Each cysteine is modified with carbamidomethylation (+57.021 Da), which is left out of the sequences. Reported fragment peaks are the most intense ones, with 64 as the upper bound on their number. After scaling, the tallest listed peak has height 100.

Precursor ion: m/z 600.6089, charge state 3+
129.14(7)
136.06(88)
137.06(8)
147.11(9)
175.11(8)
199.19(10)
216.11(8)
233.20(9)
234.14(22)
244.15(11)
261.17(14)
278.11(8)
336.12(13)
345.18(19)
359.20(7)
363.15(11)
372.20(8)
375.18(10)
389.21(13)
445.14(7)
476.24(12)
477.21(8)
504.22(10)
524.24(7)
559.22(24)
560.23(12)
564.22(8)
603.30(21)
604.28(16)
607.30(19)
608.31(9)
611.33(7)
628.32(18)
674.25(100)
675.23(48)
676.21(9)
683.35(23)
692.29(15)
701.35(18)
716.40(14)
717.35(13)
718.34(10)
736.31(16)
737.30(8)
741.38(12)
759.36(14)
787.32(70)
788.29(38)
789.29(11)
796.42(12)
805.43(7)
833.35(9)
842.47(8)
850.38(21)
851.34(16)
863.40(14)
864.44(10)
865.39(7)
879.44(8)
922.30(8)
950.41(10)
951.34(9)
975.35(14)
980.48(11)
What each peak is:
147.11  y1 +K
234.14  y2 +S
363.15  y3 +E
476.24  y4 +I
607.30  y5 +M
736.31  y6 +E
850.38  y7 +N
564.22  y9^2+ +LY
559.22  b5
674.25  b6 +D
787.32  b7 +L
950.41  b8 +Y
129.14  y1-18
216.11  y2-18
345.18  y3-18
833.35  y7-17
359.20  a3
136.06  imm Y
608.31  y5 13C
675.23  b6 13C
737.30  y6 13C
788.29  b7 13C
Possible peptides:
* TREGN[+0.9840]DLYNEMIESK | 65%
Observed mass: 1798.805 Da

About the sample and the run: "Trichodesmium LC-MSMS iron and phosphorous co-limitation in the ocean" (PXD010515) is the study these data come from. In terms of species, the sample is from Trichodesmium erythraeum IMS101. Experimental condition: strain: IMS101. Cleaved with trypsin. Instrument | Orbitrap Fusion. Fragment m/z values are accurate only to about 0.5.